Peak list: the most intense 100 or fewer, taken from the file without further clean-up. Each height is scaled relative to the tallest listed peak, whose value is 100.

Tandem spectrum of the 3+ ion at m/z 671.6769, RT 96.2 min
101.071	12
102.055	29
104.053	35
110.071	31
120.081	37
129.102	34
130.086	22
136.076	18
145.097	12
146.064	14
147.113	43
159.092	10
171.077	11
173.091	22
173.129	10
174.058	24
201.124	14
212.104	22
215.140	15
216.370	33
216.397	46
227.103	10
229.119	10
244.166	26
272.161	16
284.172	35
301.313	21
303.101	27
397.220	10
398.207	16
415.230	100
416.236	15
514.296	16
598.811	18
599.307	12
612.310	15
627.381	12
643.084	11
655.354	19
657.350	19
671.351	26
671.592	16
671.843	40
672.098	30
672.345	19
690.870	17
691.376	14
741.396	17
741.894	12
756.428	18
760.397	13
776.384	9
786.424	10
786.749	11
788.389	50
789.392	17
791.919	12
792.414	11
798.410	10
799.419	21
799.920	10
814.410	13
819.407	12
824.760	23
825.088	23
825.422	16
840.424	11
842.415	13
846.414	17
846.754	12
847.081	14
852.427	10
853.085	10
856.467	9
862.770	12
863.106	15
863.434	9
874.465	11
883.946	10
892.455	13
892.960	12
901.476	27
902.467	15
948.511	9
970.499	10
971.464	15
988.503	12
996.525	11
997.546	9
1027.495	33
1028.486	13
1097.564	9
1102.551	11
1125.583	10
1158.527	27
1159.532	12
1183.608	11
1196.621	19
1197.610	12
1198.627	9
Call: [+42.0106]-MEIPRQTEMVELVPNGK
P(correct): 99%
Molecular formula: C86H145N23O28S2
Monoisotopic mass: 2012.0071 Da
Mass error: +0.9 ppm
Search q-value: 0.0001
Protein match: Sodium-coupled neutral amino acid transporter 3 (Slc38a3, Q9DCP2)
Residues: 1-17
Observed mass: 2012.009 Da
Stretches of unproven order: P4-E8, P14-G16
Annotated peaks:
Q immonium: 101.071
E immonium: 102.055
M immonium: 104.053
y1-H2O: 129.102
y1-NH3: 130.086
a1: 146.064
y1: 147.113
b1: 174.058
b2: 303.101
y4-H2O: 397.220
y4-NH3: 398.207
y4: 415.230
y4 13C: 416.236
y5: 514.296
int PRQTE: 612.310
y6: 627.381
y7: 756.428
y14^2: 799.419
y14^2 13C: 799.920
b8: 1027.495
y10-H2O: 1097.564
b9: 1158.527
b9 13C: 1159.532
Likely also present: VQRAVCMLSNTTAIAEAWARLDHK (4+), giving y2 284.172, b6 657.350, b7 788.389, b8 901.476, b9 988.503, b10 1102.551, y9 1125.583, y10 1196.621

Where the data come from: Sample species: Mus musculus. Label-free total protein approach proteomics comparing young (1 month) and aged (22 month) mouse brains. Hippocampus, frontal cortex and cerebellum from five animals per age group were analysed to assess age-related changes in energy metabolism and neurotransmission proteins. The sample: strain: C57BL/10J; extract: SDS lysate, MED FASP LysC and trypsin digest. The protein sample was treated with trypsin for digestion. MS2 spectra: HCD, acquired on Q Exactive HF.